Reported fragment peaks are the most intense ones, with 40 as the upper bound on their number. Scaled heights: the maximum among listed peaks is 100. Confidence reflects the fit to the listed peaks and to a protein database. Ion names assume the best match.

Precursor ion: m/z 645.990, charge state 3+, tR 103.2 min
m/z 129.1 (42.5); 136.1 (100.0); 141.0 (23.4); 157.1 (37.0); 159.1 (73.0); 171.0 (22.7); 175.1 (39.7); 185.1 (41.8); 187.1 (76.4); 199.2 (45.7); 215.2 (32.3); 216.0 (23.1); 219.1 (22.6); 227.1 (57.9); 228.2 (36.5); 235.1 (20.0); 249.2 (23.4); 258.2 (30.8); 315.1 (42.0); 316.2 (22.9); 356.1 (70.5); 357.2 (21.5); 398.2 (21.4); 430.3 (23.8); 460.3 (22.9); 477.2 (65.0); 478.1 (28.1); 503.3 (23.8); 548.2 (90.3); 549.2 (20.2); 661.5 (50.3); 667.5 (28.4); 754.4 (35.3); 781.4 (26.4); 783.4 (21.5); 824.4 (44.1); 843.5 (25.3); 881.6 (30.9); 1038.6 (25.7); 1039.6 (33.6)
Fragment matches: {"y(1) +R": 175.1, "y(5)": 477.2, "y(6) +A": 548.2, "y(8) +YL": 824.4, "b(3) +WGA": 315.1, "b(19) 2+": 881.6, "y(1)-H2O": 157.1, "Imm-Y": 136.1, "Imm-W": 159.1, "y(5) isotope": 478.1, "y(6) isotope": 549.2}
Proposed peptide: WGAADDIGGVAVYLAGSASR - fairly confident
Formula: C85H130N24O28; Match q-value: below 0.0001; Source protein: 2-deoxy-D-gluconate 3-dehydrogenase (MSMEG_3379, A0QXP6); Location: 226-245; Protein's organism: Mycolicibacterium smegmatis; Residues whose order the peaks leave open: W1-A3, A4-V12, Y13-L14, G16-S19

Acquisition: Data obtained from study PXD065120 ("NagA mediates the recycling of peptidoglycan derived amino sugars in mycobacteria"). Species sampled: Mycolicibacterium smegmatis. Conditions of this sample: material: whole cells; medium: Middlebrook 7H9; time: mid-exponential phase (OD600 0.8); genotype: wild type. Proteolysis: trypsin. MS used: Orbitrap Fusion. Fragment tolerance: 0.5 m/z.